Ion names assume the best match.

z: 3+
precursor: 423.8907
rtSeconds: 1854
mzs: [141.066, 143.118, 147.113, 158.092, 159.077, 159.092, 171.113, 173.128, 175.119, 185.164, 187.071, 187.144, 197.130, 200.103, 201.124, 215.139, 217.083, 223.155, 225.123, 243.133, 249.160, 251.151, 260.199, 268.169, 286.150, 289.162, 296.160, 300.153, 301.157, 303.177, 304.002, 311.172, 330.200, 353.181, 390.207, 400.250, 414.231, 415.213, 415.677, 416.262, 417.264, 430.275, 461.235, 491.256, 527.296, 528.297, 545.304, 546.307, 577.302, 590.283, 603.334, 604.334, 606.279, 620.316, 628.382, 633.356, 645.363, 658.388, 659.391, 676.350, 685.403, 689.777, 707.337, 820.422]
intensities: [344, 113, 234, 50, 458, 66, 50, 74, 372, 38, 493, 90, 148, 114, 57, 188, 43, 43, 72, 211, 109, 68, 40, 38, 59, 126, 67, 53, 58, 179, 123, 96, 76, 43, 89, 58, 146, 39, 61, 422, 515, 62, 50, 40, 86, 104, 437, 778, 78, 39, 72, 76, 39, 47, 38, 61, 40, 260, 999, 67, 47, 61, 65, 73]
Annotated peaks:
- y1 +R, 175.119
- y3 +GG, 289.162
- y4 +T, 390.207
- y5 +T, 491.256
- y6 +D, 606.279
- y7 +T, 707.337
- y8 +I, 820.422
- b3 +AGA, 200.103
- y1-NH3, 158.092
Possible identities:
1. AGALHITDTTGGR (0.90)
Elemental formula: C52H88N18O19; Monoisotopic mass: 1268.6473 Da; Mass error: +2.3 ppm; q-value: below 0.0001; Species: Bos taurus

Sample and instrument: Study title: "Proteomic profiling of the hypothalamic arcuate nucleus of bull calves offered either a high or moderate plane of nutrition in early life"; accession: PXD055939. Sample from Bos taurus. Experimental condition: material: hypothalamic arcuate nucleus. Proteins were subjected to digestion with trypsin. Fragmentation by HCD; spectra measured on Q Exactive HF.